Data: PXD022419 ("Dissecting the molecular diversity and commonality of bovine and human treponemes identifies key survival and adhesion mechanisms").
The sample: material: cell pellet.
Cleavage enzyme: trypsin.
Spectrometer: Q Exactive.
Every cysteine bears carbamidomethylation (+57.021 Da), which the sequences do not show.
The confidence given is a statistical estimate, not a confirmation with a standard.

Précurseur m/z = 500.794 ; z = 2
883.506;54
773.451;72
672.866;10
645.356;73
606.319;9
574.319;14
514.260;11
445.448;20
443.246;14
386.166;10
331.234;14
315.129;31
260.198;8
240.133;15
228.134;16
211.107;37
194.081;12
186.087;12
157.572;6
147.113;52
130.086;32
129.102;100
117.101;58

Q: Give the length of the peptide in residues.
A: Number of residues: 9.

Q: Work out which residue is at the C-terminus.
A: K = lysine.

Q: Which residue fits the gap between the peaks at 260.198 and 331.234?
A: The peaks are 71.036 apart, matching alanine (A) with residue mass 71.037.

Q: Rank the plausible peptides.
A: VQKANEALK
Estimated confidence: high

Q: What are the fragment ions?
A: y1+ (147.113); y2+ (260.198); y3+ (331.234); y5+ (574.319); y6+ (645.356); y7+ (773.451); b2+ (228.134); y1-H2O+ (129.102); y1-NH3+ (130.086); y4-NH3+ (443.246); y8-H2O+ (883.506); b2-NH3+ (211.107); int AN (186.087); int ANE (315.129); int ANEA (386.166)

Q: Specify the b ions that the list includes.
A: b2.

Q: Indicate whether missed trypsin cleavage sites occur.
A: After K3; 1 in total.